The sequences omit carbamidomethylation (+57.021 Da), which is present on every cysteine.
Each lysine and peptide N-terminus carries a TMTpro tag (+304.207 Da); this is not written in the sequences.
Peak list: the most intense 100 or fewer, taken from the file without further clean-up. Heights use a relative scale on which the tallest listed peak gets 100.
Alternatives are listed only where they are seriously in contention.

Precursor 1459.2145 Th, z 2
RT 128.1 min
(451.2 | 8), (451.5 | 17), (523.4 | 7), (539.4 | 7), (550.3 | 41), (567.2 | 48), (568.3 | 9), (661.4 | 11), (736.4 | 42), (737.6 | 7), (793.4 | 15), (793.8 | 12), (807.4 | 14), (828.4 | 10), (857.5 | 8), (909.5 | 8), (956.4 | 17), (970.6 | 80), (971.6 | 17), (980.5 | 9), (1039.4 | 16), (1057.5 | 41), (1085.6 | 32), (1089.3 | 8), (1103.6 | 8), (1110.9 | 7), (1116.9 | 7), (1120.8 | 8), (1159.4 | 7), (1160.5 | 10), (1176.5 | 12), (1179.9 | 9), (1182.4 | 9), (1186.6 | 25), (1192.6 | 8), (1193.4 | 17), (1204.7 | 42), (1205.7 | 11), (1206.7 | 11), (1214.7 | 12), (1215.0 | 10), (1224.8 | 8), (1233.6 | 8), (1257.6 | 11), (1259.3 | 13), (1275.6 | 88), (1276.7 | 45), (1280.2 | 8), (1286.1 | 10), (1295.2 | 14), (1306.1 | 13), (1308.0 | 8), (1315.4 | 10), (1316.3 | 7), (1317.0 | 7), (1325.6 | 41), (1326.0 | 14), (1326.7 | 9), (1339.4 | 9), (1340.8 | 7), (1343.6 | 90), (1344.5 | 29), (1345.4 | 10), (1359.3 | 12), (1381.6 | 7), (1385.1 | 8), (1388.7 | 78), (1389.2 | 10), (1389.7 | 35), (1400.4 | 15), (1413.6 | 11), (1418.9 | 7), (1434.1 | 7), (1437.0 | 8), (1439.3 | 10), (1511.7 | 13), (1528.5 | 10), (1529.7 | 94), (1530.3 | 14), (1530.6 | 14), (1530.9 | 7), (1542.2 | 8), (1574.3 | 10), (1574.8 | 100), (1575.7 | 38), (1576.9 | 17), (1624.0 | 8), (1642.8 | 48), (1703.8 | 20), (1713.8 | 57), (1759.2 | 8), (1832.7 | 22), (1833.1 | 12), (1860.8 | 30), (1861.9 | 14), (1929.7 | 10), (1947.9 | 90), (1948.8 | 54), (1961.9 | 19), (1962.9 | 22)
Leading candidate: DFPEYTFAIADEEDYAGEVK [99%]
Theoretical neutral mass: 2916.4202 Da; Precursor error: -2.0 ppm; Cleavages seen: 15 of 19; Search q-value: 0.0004; Source protein: Protein disulfide-isomerase A4 (PDIA4, P13667); Residues: 444-463; Organism: Homo sapiens; Observed mass: 2916.414 Da; Residues whose order the peaks leave open: D1-F2, P3-E4, A10-D11, G17-E18
Peak identities:
- 451.2: y1+
- 539.4: a2+
- 550.3: y2+
- 567.2: b2+
- 568.3: b2+ iso1
- 661.4: y3-H2O+
- 736.4: y4+
- 737.6: y4+ iso1
- 793.4: b4+
- 807.4: y5+
- 857.5: y13++
- 956.4: b5+
- 970.6: y6+
- 971.6: y6+ iso1
- 1039.4: b6-H2O+
- 1057.5: b6+
- 1085.6: y7+
- 1176.5: a7+ or y18++
- 1186.6: b7-H2O+
- 1204.7: b7+
- 1205.7: b7+ iso1
- 1214.7: y8+
- 1257.6: b8-H2O+
- 1275.6: b8+
- 1276.7: b8+ iso1
- 1325.6: y9-H2O+
- 1343.6: y9+
- 1344.5: y9+ iso1
- 1388.7: b9+
- 1511.7: y11-H2O+
- 1529.7: y11+
- 1574.8: b11+
- 1575.7: b11+ iso1
- 1642.8: y12+
- 1703.8: b12+
- 1713.8: y13+
- 1832.7: b13+
- 1860.8: y14+
- 1861.9: y14+ iso1
- 1947.9: b14+
- 1948.8: b14+ iso1
- 1961.9: y15+
- 1962.9: y15+ iso1

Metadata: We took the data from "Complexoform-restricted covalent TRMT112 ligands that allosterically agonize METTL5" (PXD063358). The sample was taken from Homo sapiens. Sample details: strain: Ramos; material: cells; extract: streptavidin enrichment of probe-labelled proteins (protein-directed ABPP); method: TMT multiplex, MS3, Orbitrap; multiplexed conditions: DMSO or competitors FWG-1A, FWG-1B, FWG-2A, FWG-2B (50 µM, 3 h) followed by alkyne probes FWG-3A, FWG-3B, FWG-4A, FWG-4B (10 µM, 1 h); fraction: 05. Digestion enzyme: trypsin. The technique used to fragment the peptides was CID. The fragment scans are low resolution (about ±0.5 m/z).